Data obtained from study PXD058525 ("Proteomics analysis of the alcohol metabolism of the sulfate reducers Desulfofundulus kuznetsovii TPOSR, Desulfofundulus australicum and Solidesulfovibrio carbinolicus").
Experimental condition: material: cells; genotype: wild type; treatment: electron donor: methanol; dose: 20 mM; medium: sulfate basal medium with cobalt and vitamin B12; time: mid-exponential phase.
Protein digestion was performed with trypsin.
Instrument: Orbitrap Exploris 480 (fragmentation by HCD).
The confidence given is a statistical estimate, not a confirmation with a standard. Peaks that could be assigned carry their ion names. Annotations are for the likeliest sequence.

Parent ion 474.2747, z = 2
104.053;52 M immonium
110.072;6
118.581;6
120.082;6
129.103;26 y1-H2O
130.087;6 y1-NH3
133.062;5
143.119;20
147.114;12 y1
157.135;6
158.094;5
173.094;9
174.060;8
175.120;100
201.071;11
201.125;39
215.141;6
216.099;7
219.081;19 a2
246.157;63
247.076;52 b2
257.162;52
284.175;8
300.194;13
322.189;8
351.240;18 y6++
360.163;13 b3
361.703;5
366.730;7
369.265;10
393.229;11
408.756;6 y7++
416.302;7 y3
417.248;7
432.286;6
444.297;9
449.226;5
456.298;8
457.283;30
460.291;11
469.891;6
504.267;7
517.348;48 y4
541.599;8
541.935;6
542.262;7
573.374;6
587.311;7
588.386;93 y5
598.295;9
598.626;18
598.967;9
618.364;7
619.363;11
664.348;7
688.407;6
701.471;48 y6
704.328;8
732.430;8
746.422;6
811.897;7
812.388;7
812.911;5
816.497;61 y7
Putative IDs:
- MDIATLRK, probability 99%
Modifications: none; Molecular formula: C40H74N12O12S; Precursor error: +8.3 ppm; Backbone bonds with an ion: 6 of 7; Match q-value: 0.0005; From protein: Alpha-hydroxy-acid oxidizing enzyme (C3Y92_10185, A0A4P6HLU6); Location: 1-8; Order not fixed by the main ion series: L6-R7